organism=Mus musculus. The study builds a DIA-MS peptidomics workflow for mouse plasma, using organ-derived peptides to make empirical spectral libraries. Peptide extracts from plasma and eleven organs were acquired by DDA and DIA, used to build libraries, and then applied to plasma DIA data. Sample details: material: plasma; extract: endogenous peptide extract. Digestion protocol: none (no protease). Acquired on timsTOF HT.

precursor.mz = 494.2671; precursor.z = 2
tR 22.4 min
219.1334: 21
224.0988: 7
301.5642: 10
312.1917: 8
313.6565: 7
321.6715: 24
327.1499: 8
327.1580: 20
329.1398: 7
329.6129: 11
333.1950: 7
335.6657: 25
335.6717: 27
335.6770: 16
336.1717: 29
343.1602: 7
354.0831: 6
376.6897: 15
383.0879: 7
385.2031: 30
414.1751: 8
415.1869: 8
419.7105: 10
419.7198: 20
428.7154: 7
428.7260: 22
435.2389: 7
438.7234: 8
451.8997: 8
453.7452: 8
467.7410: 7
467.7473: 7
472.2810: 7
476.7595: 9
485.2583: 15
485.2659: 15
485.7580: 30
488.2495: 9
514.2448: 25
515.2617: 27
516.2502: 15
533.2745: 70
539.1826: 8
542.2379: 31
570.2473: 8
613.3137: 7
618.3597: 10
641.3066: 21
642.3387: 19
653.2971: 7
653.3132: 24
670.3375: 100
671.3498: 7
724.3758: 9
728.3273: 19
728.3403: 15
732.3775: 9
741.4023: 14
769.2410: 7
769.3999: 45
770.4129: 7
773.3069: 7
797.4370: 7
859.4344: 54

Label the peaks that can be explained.
219.1334  y2 +SL
859.4344  y8
533.2745  b5
670.3375  b6 +H
335.6717  b6++
769.3999  b7 +V
385.2031  b7++
428.7154  b8++ +S
515.2617  b5-H2O
516.2502  b5-NH3
653.2971  b6-NH3
327.1580  b6-NH3++
376.6897  b7-NH3++
419.7105  b8-H2O++
642.3387  a6
741.4023  a7
485.2583  p-H2O++
485.7580  p-NH3++
414.1751  int EFH

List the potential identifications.
KGAEFHVSL [very likely, 95%]

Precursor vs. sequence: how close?
The m/z calculates to 494.2665, so the error is +1.1 ppm.

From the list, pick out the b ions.
b5, b6, b7 and b8.

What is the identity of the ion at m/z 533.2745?
It is b5 at m/z 533.2745: the first 5 residues (KGAEF), charge 1+.

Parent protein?
U3 small nucleolar RNA-associated protein 6 homolog (Utp6, Q8VCY6), residues 234 to 242.